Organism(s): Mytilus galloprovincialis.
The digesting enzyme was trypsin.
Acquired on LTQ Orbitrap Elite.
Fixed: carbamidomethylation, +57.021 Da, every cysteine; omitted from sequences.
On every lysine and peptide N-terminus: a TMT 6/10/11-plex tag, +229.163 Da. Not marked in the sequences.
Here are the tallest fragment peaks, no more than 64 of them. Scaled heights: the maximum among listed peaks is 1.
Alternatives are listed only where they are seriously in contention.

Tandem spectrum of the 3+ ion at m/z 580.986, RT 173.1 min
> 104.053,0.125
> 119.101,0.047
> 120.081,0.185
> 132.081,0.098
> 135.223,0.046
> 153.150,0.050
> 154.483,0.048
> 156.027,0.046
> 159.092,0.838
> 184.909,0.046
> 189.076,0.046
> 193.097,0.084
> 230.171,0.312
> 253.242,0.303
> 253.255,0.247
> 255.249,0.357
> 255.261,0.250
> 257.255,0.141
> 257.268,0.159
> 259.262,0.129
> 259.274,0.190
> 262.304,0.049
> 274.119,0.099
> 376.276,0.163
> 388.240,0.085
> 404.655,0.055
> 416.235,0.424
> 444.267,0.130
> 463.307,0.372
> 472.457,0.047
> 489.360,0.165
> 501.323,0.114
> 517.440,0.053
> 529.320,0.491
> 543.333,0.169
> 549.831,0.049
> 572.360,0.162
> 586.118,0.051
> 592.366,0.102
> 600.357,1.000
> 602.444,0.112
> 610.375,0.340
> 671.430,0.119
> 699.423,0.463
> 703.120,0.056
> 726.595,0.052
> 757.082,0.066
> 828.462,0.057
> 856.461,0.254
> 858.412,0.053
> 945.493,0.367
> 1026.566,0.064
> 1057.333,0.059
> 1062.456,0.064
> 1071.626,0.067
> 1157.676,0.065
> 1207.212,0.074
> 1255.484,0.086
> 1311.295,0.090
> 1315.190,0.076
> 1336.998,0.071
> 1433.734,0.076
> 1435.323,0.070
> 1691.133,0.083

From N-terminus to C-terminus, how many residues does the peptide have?
It contains 11 residues.

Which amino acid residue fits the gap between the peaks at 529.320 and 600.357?
The two peaks differ by 71.037; this matches alanine (A), residue mass 71.037.

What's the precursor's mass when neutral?
1739.936 Da, which is the difference m/z − 1.00728 multiplied by 3.

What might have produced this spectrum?
GEIAVMDWFSK [0.99]

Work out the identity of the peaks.
104.053 (M immonium) | 120.081 (F immonium) | 159.092 (W immonium) | 230.171 (intact tag) | 376.276 (y(1)) | 388.240 (a(2)) | 416.235 (b(2)) | 463.307 (y(2)) | 501.323 (a(3)) | 529.320 (b(3)) | 572.360 (a(4)) | 592.366 (y(3)-H2O) | 600.357 (b(4)) | 610.375 (y(3)) | 671.430 (a(5)) | 699.423 (b(5)) | 945.493 (b(7))

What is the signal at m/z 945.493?
Peak m/z 945.493 -> b(7): the first 7 residues (GEIAVMD), charge 1+.

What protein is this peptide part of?
Granulins domain-containing protein (MGAL_10B088499, A0A8B6H4V6), residues 158 to 168.

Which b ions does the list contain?
b2, b3, b4, b5 and b7.

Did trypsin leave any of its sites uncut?
None.